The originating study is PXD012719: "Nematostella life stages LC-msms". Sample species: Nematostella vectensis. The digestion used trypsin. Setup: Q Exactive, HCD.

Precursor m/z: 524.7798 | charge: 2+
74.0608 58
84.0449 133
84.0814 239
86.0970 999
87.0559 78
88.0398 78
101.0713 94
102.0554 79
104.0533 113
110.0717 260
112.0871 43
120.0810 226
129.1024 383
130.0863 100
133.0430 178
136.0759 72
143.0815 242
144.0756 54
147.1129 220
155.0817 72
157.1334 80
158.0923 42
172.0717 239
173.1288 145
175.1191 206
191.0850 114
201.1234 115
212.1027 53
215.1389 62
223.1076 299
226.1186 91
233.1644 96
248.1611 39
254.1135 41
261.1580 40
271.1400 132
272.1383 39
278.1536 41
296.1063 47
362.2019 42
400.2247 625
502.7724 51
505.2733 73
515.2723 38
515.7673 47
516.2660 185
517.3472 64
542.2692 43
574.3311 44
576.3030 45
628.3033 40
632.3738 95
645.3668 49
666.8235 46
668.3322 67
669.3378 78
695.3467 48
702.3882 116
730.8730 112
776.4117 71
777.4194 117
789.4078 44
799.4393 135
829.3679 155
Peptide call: RDVQEVFR 90%
Modifications: none
Chemical formula: C45H73N15O14
Share of listed intensity explained: 16%
Protein: RNA helicase (NEMVEDRAFT_v1g236766, A7RYW1)
Measured neutral mass: 1047.545 Da
Fragment matches:
74.0608 58 ?
84.0449 133 Imm-E-H2O
84.0814 239 ?
86.0970 999 ?
87.0559 78 ?
88.0398 78 Imm-D
101.0713 94 Imm-Q
102.0554 79 Imm-E
104.0533 113 ?
110.0717 260 ?
112.0871 43 Imm-R-NH3
120.0810 226 Imm-F
129.1024 383 ?
130.0863 100 ?
133.0430 178 ?
136.0759 72 ?
143.0815 242 ?
144.0756 54 ?
147.1129 220 ?
155.0817 72 ?
157.1334 80 ?
158.0923 42 y1-NH3
172.0717 239 ?
173.1288 145 ?
175.1191 206 y1
191.0850 114 ?
201.1234 115 ?
212.1027 53 ?
215.1389 62 ?
223.1076 299 ?
226.1186 91 ?
233.1644 96 ?
248.1611 39 ?
254.1135 41 ?
261.1580 40 ?
271.1400 132 ?
272.1383 39 b2
278.1536 41 ?
296.1063 47 ?
362.2019 42 ?
400.2247 625 ?
502.7724 51 ?
505.2733 73 ?
515.2723 38 ?
515.7673 47 precursor-H2O++
516.2660 185 precursor-NH3++
517.3472 64 ?
542.2692 43 ?
574.3311 44 ?
576.3030 45 ?
628.3033 40 b5
632.3738 95 ?
645.3668 49 ?
666.8235 46 ?
668.3322 67 ?
669.3378 78 ?
695.3467 48 ?
702.3882 116 ?
730.8730 112 ?
776.4117 71 ?
777.4194 117 y6
789.4078 44 ?
799.4393 135 ?
829.3679 155 ?
Likely co-fragmented peptide: NGVTVDVNTK, 2+, precursor 523.78. Ions: y1 (147.1129), b2 (172.0717), y2 (248.1611), b3 (271.1400), y3 (362.2019), y5 (576.3030), y7 (776.4117)